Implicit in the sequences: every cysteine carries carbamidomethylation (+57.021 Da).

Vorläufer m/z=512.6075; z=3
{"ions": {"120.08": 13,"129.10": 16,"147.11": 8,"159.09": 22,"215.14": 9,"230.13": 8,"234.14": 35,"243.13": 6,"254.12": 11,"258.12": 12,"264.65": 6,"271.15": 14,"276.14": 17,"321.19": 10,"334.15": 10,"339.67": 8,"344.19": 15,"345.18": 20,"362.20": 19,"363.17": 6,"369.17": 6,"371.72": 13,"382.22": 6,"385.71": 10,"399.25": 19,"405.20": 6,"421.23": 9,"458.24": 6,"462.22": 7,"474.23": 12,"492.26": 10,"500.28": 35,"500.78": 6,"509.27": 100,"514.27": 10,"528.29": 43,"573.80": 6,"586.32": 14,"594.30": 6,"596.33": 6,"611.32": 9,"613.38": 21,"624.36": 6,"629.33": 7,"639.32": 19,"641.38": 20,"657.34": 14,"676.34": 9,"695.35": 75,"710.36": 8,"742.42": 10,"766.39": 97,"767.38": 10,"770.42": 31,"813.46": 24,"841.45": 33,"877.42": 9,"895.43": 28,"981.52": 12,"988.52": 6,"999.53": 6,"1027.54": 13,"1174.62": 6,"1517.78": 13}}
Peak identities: y1 at 147.11, y2 at 234.14, y3 at 362.20, y4 at 509.27, y5 at 695.35, y6 at 766.39, y7 at 895.43, b2 at 271.15, b3 at 399.25, b4 at 528.29, b4 2+ at 264.65, b5 at 641.38, b5 2+ at 321.19, b6 at 770.42, b6 2+ at 385.71, b7 at 841.45, b7 2+ at 421.23, b8 at 1027.54, b8 2+ at 514.27, b9 at 1174.62, y1-H2O at 129.10, y3-H2O at 344.19, y3-NH3 at 345.18, y5-NH3 2+ at 339.67, y7-H2O at 877.42, b2-NH3 at 254.12, b3-NH3 at 382.22, b5-NH3 at 624.36, a5 at 613.38, a6 at 742.42, a7 at 813.46, EL-CO internal at 215.14, AW-CO internal at 230.13, EL internal at 243.13, AW internal at 258.12, FQ internal at 276.14, WF internal at 334.15, FQS internal at 363.17, WFQ internal at 462.22, imm(F) at 120.08, imm(W) at 159.09
Potential peptides: {"NRKELEAWFQSK": "good"}
Chemical formula: C69H106N20O20
Theoretical neutral mass: 1534.7892 Da
Measured neutral mass: 1534.801 Da

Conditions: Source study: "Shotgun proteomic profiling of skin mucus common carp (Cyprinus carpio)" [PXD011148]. Species: Cyprinus carpio. The sample: material: skin mucus; treatment: Ichthyophthirius multifiliis exposure by cohabitation; time: 1 day post-exposure; group: exposed 1 day. Protein cleavage by trypsin. MS used: TripleTOF 5600.